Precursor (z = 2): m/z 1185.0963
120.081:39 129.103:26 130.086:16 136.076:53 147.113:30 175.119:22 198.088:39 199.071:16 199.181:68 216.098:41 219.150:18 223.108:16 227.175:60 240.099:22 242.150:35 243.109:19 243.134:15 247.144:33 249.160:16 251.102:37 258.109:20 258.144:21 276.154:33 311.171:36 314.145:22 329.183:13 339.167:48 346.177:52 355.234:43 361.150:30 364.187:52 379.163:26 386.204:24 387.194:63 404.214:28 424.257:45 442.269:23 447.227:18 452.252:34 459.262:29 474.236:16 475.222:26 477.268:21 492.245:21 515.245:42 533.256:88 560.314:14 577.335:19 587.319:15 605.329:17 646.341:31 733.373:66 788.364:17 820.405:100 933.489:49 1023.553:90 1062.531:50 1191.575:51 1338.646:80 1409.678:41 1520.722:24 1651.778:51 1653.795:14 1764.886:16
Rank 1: LLQSYINQAFEELSSIEQEK
Conf.: near certain, 99%
PTMs: none; Calculated mass: 2368.1798 Da; Mass error: -0.7 ppm; Intensity explained: 77%; Cleavages seen: 17 of 19; Stretches of unproven order: N7-Q8
Labelled peaks: [(120.081, "immonium F"), (129.103, "y1-H2O"), (130.086, "y1-NH3"), (136.076, "immonium Y"), (147.113, "y1"), (198.088, "int(QS-H2O)"), (199.181, "a2"), (216.098, "int(QS)"), (223.108, "int(SY-CO)"), (227.175, "b2"), (240.099, "int(EQ-H2O)"), (242.150, "int(LQ)"), (243.109, "int(NQ)"), (243.134, "int(EL)"), (251.102, "int(SY)"), (258.109, "int(EQ)"), (258.144, "y2-H2O"), (276.154, "y2"), (311.171, "int(LQS-H2O)"), (314.145, "int(NQA)"), (329.183, "int(LQS)"), (346.177, "int(SYI-H2O)"), (355.234, "b3"), (361.150, "int(QSY-H2O)"), (364.187, "int(SYI)"), (379.163, "int(QSY)"), (386.204, "y3-H2O"), (404.214, "y3"), (424.257, "b4-H2O"), (442.269, "b4"), (492.245, "int(LQSY)"), (515.245, "y4-H2O"), (533.256, "y4"), (577.335, "a5"), (587.319, "b5-H2O"), (605.329, "b5"), (646.341, "y5"), (733.373, "y6"), (820.405, "y7"), (933.489, "y8"), (1062.531, "y9"), (1191.575, "y10"), (1338.646, "y11"), (1409.678, "y12"), (1520.722, "y13-NH3"), (1651.778, "y14")]

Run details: Species in the dataset: Spodoptera frugiperda and Trichoplusia ni. Sample details: strain: Sf21; material: cells; extract: tryptic peptides, high pH reversed-phase prefractionated; method: MaxQuant Andromeda peak list, HCD FTMS. Proteolysis: trypsin. Peaks come from MaxQuant's processed lists, in which most multiply charged fragments are given as 1+.